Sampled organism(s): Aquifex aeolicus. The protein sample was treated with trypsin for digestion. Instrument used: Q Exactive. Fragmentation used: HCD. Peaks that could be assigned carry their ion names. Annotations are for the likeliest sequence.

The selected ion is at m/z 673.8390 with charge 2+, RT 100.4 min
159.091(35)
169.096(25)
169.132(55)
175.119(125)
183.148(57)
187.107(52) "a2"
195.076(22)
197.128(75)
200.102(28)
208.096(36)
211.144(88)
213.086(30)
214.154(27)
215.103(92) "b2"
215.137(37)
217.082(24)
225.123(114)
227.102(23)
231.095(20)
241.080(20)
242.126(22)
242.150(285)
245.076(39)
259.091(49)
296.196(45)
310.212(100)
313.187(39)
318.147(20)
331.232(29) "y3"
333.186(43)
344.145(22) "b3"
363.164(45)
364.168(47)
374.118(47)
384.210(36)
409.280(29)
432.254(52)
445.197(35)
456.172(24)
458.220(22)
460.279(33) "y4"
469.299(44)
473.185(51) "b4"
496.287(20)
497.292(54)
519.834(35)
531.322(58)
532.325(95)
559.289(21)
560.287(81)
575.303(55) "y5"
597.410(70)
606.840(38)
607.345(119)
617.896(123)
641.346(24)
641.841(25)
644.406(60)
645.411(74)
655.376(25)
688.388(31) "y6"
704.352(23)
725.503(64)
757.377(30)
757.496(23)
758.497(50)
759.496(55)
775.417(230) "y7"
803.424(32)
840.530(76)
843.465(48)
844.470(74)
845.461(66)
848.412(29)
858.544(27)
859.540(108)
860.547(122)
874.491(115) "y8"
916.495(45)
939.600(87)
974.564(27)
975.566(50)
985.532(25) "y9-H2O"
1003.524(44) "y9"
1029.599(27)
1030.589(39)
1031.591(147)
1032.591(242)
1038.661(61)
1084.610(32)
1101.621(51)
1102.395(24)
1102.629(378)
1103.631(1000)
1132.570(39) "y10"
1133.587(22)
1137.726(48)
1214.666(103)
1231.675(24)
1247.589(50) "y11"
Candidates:
1. VDEEVSLDEALK (90%)
Chemical formula: C57H95N13O24; Calculated mass: 1345.6613 Da; Error: +1.6 ppm; Source protein: Type IV pilus assembly protein TapB (tapB, O67782); Position in protein: 163-174; Taxon: Aquifex aeolicus; Residues whose order the peaks leave open: A10-K12
Probably co-isolated: LPVVVDKPVLIR, 2+, precursor 674.44. Ions: y1 175.12, b2 211.14, b3 310.21, b4 409.28, y5 597.41, y6 725.50, y7 840.53, y8 939.60, y9 1038.66, y10 1137.73